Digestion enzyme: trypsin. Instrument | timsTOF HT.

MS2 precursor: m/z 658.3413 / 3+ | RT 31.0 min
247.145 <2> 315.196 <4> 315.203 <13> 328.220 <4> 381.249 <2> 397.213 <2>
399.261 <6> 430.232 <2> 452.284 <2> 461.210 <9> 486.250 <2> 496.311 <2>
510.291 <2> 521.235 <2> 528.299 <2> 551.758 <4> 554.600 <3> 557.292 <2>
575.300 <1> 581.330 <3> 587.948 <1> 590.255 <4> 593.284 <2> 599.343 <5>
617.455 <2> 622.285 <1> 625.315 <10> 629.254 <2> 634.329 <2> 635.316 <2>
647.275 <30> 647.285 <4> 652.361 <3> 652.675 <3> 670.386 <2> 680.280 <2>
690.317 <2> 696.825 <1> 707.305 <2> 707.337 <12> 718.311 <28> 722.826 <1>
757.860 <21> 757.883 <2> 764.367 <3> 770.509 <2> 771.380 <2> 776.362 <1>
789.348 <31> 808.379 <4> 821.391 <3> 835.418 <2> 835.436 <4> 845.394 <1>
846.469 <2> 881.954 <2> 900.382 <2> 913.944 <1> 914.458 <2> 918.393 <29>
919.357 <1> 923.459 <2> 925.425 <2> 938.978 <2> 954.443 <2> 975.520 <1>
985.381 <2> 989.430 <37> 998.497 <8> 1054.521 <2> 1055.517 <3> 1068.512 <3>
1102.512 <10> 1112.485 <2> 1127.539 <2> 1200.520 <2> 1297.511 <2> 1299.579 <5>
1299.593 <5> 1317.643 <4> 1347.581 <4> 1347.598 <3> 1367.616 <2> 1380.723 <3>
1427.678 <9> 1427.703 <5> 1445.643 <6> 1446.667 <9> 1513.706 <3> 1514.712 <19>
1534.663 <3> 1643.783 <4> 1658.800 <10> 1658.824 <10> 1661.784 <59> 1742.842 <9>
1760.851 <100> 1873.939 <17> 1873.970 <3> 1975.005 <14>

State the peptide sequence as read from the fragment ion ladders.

Neutral precursor mass: 1972.002 Da, from m/z 658.3413 at charge 3+.

The y ladder begins at 19.018 (water plus a proton) and is read from the C-terminus:
y(n) 315.203: +296.185 = a stretch that the mass alone does not identify
y(n) 430.232: +115.029 = D
y(n) 593.284: +163.052 = Y
y(n) 707.337: +114.053 = N
y(n) 835.436: +128.099 = K
y(n) 998.497: +163.061 = Y
y(n) 1127.539: +129.042 = E
y(n) 1299.579: +172.040 = possibly D + G (order not shown)
y(n) 1427.678: +128.099 = K
y(n) 1514.712: +87.034 = S
y(n) 1661.784: +147.072 = F
y(n) 1760.851: +99.067 = V
y(n) 1873.939: +113.088 = L/I
The last y ion falls 99.07 short of MH+, which corresponds to V

b series (read from the N-terminus; start 1.007, a proton):
b(n) 846.469: +845.462 = a stretch that the mass alone does not identify
b(n) 975.520: +129.051 = E
b(n) 1380.723: +405.203 = a stretch that the mass alone does not identify
b(n) 1658.800: +278.077 = possibly D + Y, or M + M(+15.99) (order not shown)
Step from the final b ion to the whole peptide (MH+ - H2O): 296.20 = a stretch that the mass alone does not identify

So far the sequence reads VLVFSK(172.040 Da)EYKNYD(296.185 Da), with masses in place of the unread parts. Any L could be I.

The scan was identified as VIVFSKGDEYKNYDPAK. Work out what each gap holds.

- GD: calculated 172.048, observed 172.040
- PAK: calculated 296.185, observed 296.185
Calculated mass 1971.994 Da; observed 1972.002 Da.

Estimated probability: 0.99
Fragment ions: 247.145 (internal VF) | 315.203 (y3+) | 430.232 (y4+) | 521.235 (internal KNYD) | 554.600 (y14+++) | 593.284 (y5+) | 625.315 (y16+++) | 690.317 (y6-NH3+) | 707.337 (y6+) | 757.860 (y13++) | 821.391 (b14-NH3++) | 835.436 (y7+) | 846.469 (b8+) | 913.944 (b16++) | 975.520 (b9+) | 998.497 (y8+) | 1127.539 (y9+) | 1299.579 (y11+) | 1380.723 (b12+) | 1427.678 (y12+) | 1514.712 (y13+) | 1643.783 (y14-H2O+) | 1658.800 (b14+) | 1661.784 (y14+) | 1742.842 (y15-H2O+) | 1760.851 (y15+) | 1873.939 (y16+)
Likely co-fragmented peptide: TLLAEAAGEGGDGR [z=2] - 399.261 (b4+) | 461.210 (y5+) | 590.255 (y6+) | 599.343 (b6+) | 647.275 (y7+) | 718.311 (y8+) | 789.348 (y9+) | 918.393 (y10+) | 989.430 (y11+) | 1102.512 (y12+)